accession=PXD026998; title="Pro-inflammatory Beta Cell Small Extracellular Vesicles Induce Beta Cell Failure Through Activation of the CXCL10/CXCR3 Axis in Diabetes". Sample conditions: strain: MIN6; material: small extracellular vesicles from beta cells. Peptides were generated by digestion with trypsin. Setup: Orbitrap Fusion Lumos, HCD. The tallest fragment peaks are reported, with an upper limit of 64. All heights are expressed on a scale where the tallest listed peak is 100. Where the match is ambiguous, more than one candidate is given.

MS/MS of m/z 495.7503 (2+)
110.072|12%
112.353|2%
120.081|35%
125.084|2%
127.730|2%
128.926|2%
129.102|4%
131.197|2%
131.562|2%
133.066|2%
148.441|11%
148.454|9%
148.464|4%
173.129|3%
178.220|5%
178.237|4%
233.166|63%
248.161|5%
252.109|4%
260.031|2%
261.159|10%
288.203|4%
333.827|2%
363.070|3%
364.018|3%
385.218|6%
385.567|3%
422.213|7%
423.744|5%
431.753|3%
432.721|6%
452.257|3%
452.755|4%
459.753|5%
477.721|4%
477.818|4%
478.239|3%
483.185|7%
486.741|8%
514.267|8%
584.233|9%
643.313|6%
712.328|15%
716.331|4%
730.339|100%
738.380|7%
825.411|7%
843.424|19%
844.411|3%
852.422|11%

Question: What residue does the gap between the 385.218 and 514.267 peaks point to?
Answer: The residue matching the gap of 129.049 is glutamate (E), residue mass 129.043.

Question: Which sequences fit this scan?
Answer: FLSEEHTK
Posterior probability: 0.99

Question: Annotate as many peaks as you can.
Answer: 248.161 (y2), 385.218 (y3), 514.267 (y4), 643.313 (y5), 730.339 (y6), 843.424 (y7), 422.213 (y7^2), 261.159 (b2), 129.102 (y1-18), 712.328 (y6-18), 825.411 (y7-18), 233.166 (a2), 486.741 (precursor-18^2), 483.185 (int. SEEH), 110.072 (immonium H), 120.081 (immonium F)

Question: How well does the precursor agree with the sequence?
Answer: Referenced to the computed m/z of 495.7482, the error is +4.3 ppm.

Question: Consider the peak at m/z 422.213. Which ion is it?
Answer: m/z 422.213 is assigned as y7^2, that is, the last 7 residues (LSEEHTK), charge 2+.

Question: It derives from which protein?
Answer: Solute carrier family 7 member 14 (Slc7a14, Q8BXR1), residues 443 to 450.